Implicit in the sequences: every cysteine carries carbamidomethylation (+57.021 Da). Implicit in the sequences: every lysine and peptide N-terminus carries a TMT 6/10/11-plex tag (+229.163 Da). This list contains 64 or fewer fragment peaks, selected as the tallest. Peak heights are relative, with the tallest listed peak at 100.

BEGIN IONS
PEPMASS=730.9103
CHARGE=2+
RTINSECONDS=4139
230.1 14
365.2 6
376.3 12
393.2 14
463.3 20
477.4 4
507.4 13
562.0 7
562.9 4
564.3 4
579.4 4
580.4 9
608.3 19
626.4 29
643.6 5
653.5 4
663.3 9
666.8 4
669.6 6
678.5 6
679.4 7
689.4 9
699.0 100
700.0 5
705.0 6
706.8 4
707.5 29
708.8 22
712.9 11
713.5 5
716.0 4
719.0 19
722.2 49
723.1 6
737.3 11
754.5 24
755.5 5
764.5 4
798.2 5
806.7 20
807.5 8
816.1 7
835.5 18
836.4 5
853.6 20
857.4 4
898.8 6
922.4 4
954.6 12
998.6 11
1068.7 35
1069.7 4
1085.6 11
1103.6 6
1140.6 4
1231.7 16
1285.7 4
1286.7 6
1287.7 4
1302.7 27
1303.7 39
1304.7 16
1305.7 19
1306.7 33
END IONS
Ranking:
#1 YNTVQYSK, probability 99%
Modifications: only the fixed ones
Monoisotopic mass: 1459.8077 Da
Intensity explained: 44%
Bonds covered: 7 of 7
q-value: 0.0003
Taxon: Mus musculus
Residues whose order the peaks leave open: none
Fragment matches: 376.3 y1+ +K, 463.3 y2+ +S, 626.4 y3+ +Y, 754.5 y4+ +Q, 853.6 y5+ +V, 954.6 y6+ +T, 1068.7 y7+ +N, 393.2 b1+ +Y, 507.4 b2+ +N, 608.3 b3+ +T, 707.5 b4+ +V, 835.5 b5+ +Q, 998.6 b6+ +Y, 1085.6 b7+ +S, 737.3 y4-NH3+, 689.4 b4-H2O+, 365.2 a1+, 580.4 a3+, 679.4 a4+, 807.5 a5+, 722.2 precursor-H2O++, 755.5 y4+ M+1, 1069.7 y7+ M+1

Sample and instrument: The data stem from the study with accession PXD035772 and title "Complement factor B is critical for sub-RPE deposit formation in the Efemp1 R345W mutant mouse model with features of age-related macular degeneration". Sample source (organism): Mus musculus. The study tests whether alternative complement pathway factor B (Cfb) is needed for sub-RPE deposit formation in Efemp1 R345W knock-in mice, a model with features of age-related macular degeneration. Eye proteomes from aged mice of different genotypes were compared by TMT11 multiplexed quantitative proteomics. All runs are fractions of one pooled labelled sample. The proteins had been digested by trypsin. Recorded with CID fragmentation (instrument: Orbitrap Fusion Lumos). Fragment tolerance: 0.5 m/z.